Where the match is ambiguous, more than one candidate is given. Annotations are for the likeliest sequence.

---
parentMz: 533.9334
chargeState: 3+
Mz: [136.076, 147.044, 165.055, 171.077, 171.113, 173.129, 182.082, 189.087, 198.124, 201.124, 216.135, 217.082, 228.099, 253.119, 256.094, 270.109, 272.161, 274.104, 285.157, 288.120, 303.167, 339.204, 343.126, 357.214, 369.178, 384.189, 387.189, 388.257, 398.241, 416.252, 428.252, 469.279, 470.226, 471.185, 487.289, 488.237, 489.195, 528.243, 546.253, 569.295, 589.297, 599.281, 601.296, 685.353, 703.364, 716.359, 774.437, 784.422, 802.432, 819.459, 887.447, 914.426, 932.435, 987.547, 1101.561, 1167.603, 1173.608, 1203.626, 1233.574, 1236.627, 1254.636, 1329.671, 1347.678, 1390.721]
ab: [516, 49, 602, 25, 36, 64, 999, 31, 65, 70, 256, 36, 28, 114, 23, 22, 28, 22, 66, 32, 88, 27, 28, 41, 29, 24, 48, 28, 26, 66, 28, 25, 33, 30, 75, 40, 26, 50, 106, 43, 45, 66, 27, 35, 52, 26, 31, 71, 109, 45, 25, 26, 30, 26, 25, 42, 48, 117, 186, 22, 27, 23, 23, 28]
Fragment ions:
182.082,y1
136.076,imm Y
216.135,b2
1203.626,b12
253.119,y2
802.432,b8
303.167,b3
487.289,b5
784.422,b8-H2O
201.124,internal-SL
285.157,b3-H2O
416.252,b4
198.124,b2-H2O
173.129,internal-SL-CO
703.364,b7
387.189,internal-SLAD
217.082,internal-DT
685.353,b7-H2O
288.120,internal-ADT
774.437,a8
189.087,internal-TS
272.161,internal-SLA
388.257,a4
398.241,b4-H2O
987.547,b10
171.077,internal-TS-H2O
469.279,b5-H2O
1347.678,b14
256.094,internal-GDT-H2O
1329.671,b14-H2O
274.104,internal-GDT
270.109,internal-ADT-H2O
Rank 1: SKSLADTVKGDTSGAY
Confidence: 0.99
Mods: none | Chemical formula: C67H110N18O27 | Bonds covered: 10 of 15 | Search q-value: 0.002 | From protein: Annexin (nex-1, G5EEA8) | Taxon: Caenorhabditis elegans | Measured neutral mass: 1598.778 Da

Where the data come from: The sample originates from Caenorhabditis elegans. Recorded for this sample: strain: syp-4::ha(ie29); gfp::cosa-1(meIs8); genotype: HA-tagged SYP-4, GFP-tagged COSA-1; material: meiotic nuclei from germline; time: young adult (48 hours after L1); medium: peptone-enriched nematode growth medium with E. coli OP50; treatment: bait: anti-HA antibody (SYP-4::HA); extract: anti-HA immunoprecipitation, in-gel digestion. Proteins were cut into peptides with chymotrypsin.